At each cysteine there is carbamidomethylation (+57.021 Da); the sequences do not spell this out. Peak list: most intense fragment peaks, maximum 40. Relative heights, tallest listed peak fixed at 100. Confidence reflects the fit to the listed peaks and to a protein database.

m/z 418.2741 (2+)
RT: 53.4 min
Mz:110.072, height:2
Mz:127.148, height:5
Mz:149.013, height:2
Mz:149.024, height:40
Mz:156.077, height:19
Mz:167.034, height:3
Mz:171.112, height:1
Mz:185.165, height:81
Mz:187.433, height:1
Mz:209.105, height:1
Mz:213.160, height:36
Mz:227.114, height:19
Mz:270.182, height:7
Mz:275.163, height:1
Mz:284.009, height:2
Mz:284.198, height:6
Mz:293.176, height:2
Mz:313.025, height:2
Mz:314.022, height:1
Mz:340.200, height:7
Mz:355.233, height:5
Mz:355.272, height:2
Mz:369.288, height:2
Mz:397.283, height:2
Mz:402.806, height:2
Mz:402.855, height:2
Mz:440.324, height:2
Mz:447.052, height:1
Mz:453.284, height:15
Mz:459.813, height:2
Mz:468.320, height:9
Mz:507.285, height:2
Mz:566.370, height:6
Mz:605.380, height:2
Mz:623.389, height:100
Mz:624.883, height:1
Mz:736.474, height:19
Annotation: imm(H) 110.072; y1 156.077; int(LG) 171.112; a2 185.165; y2-H2O 209.105; b2 213.160; y2 227.114; b3 270.182; int(LGL) 284.198; y3 340.200; int(LGLL) 397.283; y4 453.284; y5 566.370; y6 623.389; y7 736.474
Proposed peptide: VLGLLLAH (prob. 99%)
Modified residues: none
Monoisotopic mass: 834.5327 Da
Error: +1.1 ppm
Backbone bonds with an ion: 7 of 7
Species: Homo sapiens
Neutral mass: 834.534 Da
Order taken from the database: none

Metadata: Source organism: Homo sapiens. How were the ions fragmented? By HCD.